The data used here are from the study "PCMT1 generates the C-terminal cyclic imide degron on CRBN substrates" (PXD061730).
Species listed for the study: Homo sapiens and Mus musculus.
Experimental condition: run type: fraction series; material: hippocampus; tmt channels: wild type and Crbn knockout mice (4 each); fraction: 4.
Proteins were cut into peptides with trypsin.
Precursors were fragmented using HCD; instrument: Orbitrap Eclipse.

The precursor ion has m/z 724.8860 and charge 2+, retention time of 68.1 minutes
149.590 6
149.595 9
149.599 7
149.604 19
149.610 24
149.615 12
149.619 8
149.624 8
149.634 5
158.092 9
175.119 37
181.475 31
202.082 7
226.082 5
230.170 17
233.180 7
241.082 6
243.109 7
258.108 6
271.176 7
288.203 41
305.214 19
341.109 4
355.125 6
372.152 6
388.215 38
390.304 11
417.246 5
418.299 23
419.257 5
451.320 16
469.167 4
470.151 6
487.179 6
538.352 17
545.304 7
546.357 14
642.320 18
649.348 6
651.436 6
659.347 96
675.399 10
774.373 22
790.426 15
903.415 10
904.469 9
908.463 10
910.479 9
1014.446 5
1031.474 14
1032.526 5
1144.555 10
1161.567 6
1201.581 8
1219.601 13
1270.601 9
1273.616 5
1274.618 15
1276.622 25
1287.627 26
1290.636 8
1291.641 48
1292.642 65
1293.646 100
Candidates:
1) (+304.21)-LQEDNQELR	99%
Modifications: a TMTpro tag on the N-terminus
Calculated monoisotopic mass: 1447.7592 Da
Share of listed intensity explained: 38%
Bonds covered: 8 of 8
Measured neutral mass: 1447.757 Da
Stretches of unproven order: none
Fragment annotation:
158.092,y1-NH3
175.119,y1
271.176,y2-NH3
288.203,y2
305.214,whole tag
372.152,internal-NQE
390.304,a1
417.246,y3
418.299,b1
487.179,internal-QEDN
545.304,y4
546.357,b2
642.320,y5-NH3
659.347,y5
675.399,b3
774.373,y6
790.426,b4
903.415,y7
904.469,b5
1014.446,y8-NH3
1031.474,y8
1032.526,b6
1161.567,b7